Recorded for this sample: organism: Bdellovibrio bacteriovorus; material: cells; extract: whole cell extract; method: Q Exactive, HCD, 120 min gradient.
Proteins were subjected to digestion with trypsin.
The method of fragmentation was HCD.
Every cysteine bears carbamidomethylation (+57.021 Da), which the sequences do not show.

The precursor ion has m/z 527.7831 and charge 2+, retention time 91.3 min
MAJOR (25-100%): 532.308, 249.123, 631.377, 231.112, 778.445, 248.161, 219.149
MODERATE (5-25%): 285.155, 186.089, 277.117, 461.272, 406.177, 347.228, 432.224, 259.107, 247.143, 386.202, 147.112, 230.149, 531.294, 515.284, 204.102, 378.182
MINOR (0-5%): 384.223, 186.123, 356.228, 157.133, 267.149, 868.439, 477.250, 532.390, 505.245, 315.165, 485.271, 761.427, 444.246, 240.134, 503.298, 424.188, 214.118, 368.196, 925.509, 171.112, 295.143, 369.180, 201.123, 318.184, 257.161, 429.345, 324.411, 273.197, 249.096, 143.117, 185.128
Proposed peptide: EFFVANVTK
Certainty: confident, 99%
Chemical formula: C50H75N11O14; Theoretical neutral mass: 1053.5495 Da; Explained intensity: 84%; Backbone bonds with an ion: 8 of 8; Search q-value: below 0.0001; Source protein: Succinate dehydrogenase/fumarate reductase iron-sulfur subunit (B9G79_00035, A0A1Z3N3N0); Protein positions: 244-252; Precursor neutral mass: 1053.552 Da; Order taken from the database: none
Interpreted peaks: 147.112 (y1); 248.161 (y2); 347.228 (y3); 461.272 (y4); 532.308 (y5); 631.377 (y6); 778.445 (y7); 925.509 (y8); 277.117 (b2); 424.188 (b3); 230.149 (y2-H2O); 444.246 (y4-NH3); 515.284 (y5-NH3); 259.107 (b2-H2O); 406.177 (b3-H2O); 505.245 (b4-H2O); 249.123 (a2); 143.117 (internal VA-CO); 171.112 (internal VA); 186.089 (internal AN); 186.123 (internal NV-CO); 201.123 (internal VT); 214.118 (internal NV); 219.149 (internal FV-CO); 247.143 (internal FV); 267.149 (internal FF-CO); 285.155 (internal VAN); 295.143 (internal FF); 315.165 (internal NVT); 384.223 (internal VANV); 386.202 (internal ANVT); 432.224 (internal FVAN)